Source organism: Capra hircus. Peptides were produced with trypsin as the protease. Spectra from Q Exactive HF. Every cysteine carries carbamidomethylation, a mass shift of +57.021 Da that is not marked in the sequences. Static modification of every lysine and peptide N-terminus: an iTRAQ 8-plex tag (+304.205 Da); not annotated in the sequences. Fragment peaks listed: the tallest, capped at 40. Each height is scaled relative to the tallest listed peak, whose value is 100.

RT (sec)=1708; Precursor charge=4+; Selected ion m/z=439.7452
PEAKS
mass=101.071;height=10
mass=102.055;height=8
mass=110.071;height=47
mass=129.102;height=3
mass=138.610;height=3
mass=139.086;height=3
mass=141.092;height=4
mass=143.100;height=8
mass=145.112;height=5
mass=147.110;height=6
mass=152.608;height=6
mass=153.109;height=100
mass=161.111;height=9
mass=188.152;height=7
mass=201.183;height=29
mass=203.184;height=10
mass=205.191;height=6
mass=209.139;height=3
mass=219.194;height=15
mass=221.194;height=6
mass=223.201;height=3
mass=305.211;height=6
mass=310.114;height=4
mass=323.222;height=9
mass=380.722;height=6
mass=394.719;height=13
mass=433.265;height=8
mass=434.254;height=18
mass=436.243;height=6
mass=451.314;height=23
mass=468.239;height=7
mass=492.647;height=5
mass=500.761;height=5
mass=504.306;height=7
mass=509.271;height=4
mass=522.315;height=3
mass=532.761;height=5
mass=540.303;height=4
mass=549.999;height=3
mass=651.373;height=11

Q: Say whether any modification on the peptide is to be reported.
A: Yes; oxidation on M5.

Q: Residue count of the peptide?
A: Peptide length = 9 residues.

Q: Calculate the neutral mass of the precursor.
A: 1754.952 Da; that is (m/z − 1.00728) times 4.

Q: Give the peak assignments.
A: [(451.314, "y1 +K"), (433.265, "b1 +Q"), (504.306, "b2 +A"), (651.373, "b3 +F"), (394.719, "b4^2+ +H"), (468.239, "b5^2+ +M[Oxidation]"), (532.761, "b6^2+ +E"), (101.071, "Q immonium"), (102.055, "E immonium"), (110.071, "H immonium"), (305.211, "cleaved tag")]

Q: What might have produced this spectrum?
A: QAFHM[Oxidation]EQLK, near certain

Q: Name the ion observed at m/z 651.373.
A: m/z 651.373 = b3; the first 3 residues (QAF), charge 1+.